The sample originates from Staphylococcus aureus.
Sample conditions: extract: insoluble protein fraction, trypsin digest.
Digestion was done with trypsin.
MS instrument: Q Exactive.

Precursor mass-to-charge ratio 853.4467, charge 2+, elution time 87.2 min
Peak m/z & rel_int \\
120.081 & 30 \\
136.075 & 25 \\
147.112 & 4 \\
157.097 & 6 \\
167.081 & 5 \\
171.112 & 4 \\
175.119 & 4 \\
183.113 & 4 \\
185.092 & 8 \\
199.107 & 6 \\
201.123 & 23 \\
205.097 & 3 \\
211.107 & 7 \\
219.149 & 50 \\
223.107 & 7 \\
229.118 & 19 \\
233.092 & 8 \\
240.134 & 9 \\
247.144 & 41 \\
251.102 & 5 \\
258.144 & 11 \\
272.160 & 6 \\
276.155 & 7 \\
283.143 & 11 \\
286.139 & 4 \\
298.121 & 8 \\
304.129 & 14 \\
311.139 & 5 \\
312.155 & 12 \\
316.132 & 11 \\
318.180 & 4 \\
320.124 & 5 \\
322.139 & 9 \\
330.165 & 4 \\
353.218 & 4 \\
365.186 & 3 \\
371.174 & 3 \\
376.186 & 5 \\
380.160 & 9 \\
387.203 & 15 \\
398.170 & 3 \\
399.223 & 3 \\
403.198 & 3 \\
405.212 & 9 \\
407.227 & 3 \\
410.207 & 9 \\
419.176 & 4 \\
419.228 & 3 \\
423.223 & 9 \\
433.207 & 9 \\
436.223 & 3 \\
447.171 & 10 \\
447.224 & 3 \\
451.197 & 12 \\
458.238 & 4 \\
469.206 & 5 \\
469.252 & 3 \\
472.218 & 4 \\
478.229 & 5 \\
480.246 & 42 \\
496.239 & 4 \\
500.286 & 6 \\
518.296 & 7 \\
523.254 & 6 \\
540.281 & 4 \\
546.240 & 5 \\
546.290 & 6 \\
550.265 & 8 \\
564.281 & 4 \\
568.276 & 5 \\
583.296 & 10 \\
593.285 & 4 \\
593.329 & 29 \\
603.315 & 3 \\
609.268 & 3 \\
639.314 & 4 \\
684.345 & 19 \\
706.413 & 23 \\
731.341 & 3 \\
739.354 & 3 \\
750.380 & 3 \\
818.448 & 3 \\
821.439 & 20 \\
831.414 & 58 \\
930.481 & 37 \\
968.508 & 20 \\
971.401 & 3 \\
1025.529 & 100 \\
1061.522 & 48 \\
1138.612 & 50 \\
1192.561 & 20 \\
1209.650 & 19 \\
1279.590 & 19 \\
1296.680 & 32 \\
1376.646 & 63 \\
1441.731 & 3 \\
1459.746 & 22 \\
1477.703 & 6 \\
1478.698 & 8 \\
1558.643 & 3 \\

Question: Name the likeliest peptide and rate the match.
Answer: VFYSALGFDILGFEK - 0.99

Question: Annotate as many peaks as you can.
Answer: Imm-F 120.08, Imm-Y 136.08, y1+ 147.11, internal-LG 171.11, internal-DI-CO 201.12, internal-GF 205.10, a2+ 219.15, internal-YS-CO 223.11, internal-DI 229.12, internal-YS-H2O 233.09, b2+ 247.14, internal-YS 251.10, y2-H2O+ 258.14, internal-SAL 272.16, y2+ 276.16, internal-FY-CO 283.14, internal-YSA-H2O 304.13, internal-FY 311.14, internal-LGF 318.18, internal-GFD 320.12, internal-YSA 322.14, internal-FDI 376.19, internal-FYS-H2O 380.16, internal-FYS 398.17, internal-DILG 399.22, y3-H2O+ 405.21, b3+ 410.21, y3+ 423.22, internal-LGFD 433.21, internal-LGFE 447.22, internal-FYSA 469.21, y4+ 480.25, a5+ 540.28, b5-H2O+ 550.27, b5+ 568.28, y5+ 593.33, y6+ 706.41, y7+ 821.44, y8+ 968.51, y9+ 1025.53, y10+ 1138.61, y11+ 1209.65, y12+ 1296.68, y13-H2O+ 1441.73, y13+ 1459.75

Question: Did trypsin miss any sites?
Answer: None were missed.

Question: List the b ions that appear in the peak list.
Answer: b2, b3 and b5.

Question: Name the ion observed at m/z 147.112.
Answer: The ion y1+ gives the peak at m/z 147.112; it corresponds to the last residue (K), charge 1+.

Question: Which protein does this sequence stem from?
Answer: Acetyltransferase (ACR79_05175, W8U5G4), residues 128 to 142; the same sequence is also encoded elsewhere (other genes: 6).